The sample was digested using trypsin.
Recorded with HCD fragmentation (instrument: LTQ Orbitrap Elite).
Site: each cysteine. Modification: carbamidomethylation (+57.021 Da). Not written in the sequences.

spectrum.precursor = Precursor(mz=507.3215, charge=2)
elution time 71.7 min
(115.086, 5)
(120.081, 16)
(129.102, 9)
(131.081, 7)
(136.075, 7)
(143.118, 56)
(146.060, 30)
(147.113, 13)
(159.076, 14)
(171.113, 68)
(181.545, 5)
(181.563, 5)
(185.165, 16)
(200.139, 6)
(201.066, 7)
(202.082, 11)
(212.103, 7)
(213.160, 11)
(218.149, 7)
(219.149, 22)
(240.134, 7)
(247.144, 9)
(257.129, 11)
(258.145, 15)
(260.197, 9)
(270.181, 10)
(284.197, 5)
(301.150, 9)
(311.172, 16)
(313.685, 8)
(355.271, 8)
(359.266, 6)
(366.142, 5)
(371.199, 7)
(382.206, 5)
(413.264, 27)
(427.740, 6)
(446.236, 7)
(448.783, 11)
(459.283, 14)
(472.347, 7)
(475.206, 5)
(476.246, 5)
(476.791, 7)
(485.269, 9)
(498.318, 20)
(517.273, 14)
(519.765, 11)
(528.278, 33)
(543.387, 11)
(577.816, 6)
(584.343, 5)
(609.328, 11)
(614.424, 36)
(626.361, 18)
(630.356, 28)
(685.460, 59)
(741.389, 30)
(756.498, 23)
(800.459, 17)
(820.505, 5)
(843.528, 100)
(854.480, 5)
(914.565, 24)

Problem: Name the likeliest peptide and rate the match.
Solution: VASAAAALVLK
Estimated confidence: 0.99
Competing matches: -

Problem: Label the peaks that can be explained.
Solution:
ion	m/z
y1-H2O	129.102
internal AS-CO	131.081
a2	143.118
y1	147.113
internal AS	159.076
b2	171.113
internal LV-CO	185.165
internal LV	213.160
b3-H2O	240.134
b3	258.145
y2	260.197
internal ALV	284.197
internal ASAA	301.150
b4-H2O	311.172
y3	359.266
b5-H2O	382.206
y9-H2O^2+	413.264
y10-H2O^2+	448.783
y4	472.347
precursor-H2O^2+	498.318
y5	543.387
y6	614.424
y7	685.460
y8	756.498
y9	843.528
y10	914.565